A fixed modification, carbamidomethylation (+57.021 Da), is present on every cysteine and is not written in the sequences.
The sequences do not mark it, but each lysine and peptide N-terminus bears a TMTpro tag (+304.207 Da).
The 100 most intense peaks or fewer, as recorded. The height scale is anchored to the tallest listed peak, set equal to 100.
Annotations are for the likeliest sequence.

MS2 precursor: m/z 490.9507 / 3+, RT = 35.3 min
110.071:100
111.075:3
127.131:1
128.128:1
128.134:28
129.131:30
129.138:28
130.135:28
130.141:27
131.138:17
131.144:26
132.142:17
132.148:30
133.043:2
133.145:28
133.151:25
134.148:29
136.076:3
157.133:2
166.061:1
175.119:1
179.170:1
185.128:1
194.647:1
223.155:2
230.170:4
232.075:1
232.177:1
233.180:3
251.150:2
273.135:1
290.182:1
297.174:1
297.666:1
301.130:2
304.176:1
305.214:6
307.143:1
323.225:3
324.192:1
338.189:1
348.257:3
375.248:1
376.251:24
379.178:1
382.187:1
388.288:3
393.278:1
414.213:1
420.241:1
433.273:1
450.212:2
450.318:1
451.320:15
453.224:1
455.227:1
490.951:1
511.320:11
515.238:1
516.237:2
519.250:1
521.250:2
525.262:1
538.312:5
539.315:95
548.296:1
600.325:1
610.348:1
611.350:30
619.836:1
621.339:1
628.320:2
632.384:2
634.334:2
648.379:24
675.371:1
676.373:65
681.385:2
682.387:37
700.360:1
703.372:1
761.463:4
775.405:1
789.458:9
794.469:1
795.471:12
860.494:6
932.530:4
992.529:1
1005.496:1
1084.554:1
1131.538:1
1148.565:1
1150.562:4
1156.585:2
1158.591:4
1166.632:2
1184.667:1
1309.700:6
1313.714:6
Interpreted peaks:
imm. H 110.071
b(2) 539.315
b(3) 676.373
y(3) 682.387
reporter ion 129.131
reporter ion 132.148
y(2) 611.350
reporter ion 134.148
reporter ion 133.145
reporter ion 128.134
reporter ion 129.138
reporter ion 130.135
reporter ion 130.141
reporter ion 131.144
reporter ion 133.151
b(1) 376.251
a(3) 648.379
reporter ion 131.138
reporter ion 132.142
y(1) 451.320
y(4) 795.471
a(2) 511.320
b(4) 789.458
b(5) 860.494
cleaved tag 305.214
a(4) 761.463
y(5) 932.530
imm. H isotope 111.075
imm. Y 136.076
a(1) 348.257
imm. C(cam) 133.043
internal HL 251.150
internal LA-CO 157.133
internal YH 301.130
internal HL-CO 223.155
internal YH-CO 273.135
y(6) 2+ 548.296
internal LA 185.128
parent 3+ 490.951
internal YHL 414.213
reporter ion 128.128
internal AC 232.075
y(2)-NH3 2+ 297.666
reporter ion 127.131
Best match: AYHLACK (0.99)
Calculated mass: 1469.8310 Da | Cleavages seen: 6 of 6 | Source protein: Protein kinase C and casein kinase substrate in neurons protein 1 (Pacsin1, Q9Z0W5) | Residues: 156-162 | Measured neutral mass: 1469.830 Da

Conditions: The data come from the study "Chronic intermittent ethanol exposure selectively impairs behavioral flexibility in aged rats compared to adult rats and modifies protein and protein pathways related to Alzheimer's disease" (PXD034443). Source species: Rattus norvegicus. Experimental condition: material: hippocampus; time: aged (70 weeks old at start); tmt mix: ethanol gavage and water gavage rats; fraction: 1. Enzyme used for proteolysis: trypsin. The mass spectrometer was Q Exactive HF.